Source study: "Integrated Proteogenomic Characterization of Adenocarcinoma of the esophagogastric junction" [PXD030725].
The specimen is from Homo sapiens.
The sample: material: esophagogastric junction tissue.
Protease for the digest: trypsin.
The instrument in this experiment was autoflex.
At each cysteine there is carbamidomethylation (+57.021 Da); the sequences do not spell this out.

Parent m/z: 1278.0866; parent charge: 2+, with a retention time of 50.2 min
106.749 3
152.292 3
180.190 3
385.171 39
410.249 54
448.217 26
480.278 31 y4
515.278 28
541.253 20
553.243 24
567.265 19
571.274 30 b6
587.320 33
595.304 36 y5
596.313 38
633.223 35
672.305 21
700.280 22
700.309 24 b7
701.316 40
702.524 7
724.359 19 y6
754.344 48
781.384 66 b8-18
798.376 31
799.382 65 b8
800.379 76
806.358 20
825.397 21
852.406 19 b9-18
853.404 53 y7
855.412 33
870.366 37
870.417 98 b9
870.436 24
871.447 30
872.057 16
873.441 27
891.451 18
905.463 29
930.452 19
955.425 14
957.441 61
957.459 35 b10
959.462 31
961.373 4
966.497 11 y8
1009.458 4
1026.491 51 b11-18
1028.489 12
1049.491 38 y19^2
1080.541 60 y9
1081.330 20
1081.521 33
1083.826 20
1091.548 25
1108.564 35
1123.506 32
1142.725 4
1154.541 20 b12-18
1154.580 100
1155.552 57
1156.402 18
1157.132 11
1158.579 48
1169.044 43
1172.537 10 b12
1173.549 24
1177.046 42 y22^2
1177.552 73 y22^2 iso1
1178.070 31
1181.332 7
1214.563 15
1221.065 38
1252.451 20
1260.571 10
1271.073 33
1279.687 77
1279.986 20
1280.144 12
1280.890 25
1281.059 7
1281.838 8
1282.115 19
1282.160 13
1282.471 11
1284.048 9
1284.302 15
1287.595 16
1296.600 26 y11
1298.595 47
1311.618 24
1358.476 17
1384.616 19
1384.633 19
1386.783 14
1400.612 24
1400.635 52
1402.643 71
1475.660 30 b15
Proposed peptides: {"DSPASLEVASSQSSENLEEDAVYK": "almost certain"}
PTMs: none
Share of listed intensity explained: 28%
Backbone bonds with an ion: 15 of 23
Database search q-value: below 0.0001
From protein: Caspase-4 (CASP4, P49662)
Location: 270-293
Organism: Homo sapiens
Residues the ladder does not order: D1-S2, P3-S5, S11-Q12, S14-E15, A21-K24